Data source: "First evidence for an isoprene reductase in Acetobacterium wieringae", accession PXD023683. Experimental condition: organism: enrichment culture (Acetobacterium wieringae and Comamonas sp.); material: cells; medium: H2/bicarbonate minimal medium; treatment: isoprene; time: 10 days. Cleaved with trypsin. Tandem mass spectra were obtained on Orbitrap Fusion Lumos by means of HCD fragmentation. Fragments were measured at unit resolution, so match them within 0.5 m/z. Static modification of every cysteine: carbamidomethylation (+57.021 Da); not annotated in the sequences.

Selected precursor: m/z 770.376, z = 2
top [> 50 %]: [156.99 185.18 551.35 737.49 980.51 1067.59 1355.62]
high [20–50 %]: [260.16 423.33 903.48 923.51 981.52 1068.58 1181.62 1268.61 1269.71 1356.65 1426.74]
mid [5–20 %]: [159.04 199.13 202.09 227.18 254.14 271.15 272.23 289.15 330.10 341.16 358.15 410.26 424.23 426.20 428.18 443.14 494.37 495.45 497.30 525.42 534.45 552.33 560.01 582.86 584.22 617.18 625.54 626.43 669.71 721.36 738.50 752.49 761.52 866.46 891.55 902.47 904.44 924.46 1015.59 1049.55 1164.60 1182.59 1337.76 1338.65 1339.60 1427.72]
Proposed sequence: IASSNSGGEWGAYLK (confidence 99%)
Modified residues: none; Elemental formula: C68H102N18O23; Calculated mass: 1538.7365 Da; Cleavages seen: 13 of 14; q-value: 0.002; Cleavage: one end was not made by the enzyme; Order taken from the database: L14-K15
What each peak is: 159.04 [imm(W)]; 185.18 [b2]; 254.14 [b3-18]; 260.16 [y2]; 272.23 [b3]; 341.16 [b4-18]; 423.33 [y3]; 424.23 [y3 isotope]; 494.37 [y4]; 495.45 [y4 isotope]; 525.42 [y10-18^2]; 534.45 [y10^2]; 551.35 [y5]; 552.33 [y5 isotope]; 737.49 [y6]; 738.50 [y6 isotope]; 761.52 [parent-18^2]; 866.46 [y7]; 923.51 [y8]; 924.46 [y8 isotope]; 980.51 [y9]; 981.52 [y9 isotope]; 1049.55 [y10-18]; 1067.59 [y10]; 1068.58 [y10 isotope]; 1164.60 [y11-17]; 1181.62 [y11]; 1182.59 [y11 isotope]; 1268.61 [y12]; 1269.71 [y12 isotope]; 1337.76 [y13-18]; 1338.65 [y13-17]; 1339.60 [y13-17 isotope]; 1355.62 [y13]; 1356.65 [y13 isotope]; 1426.74 [y14]; 1427.72 [y14 isotope]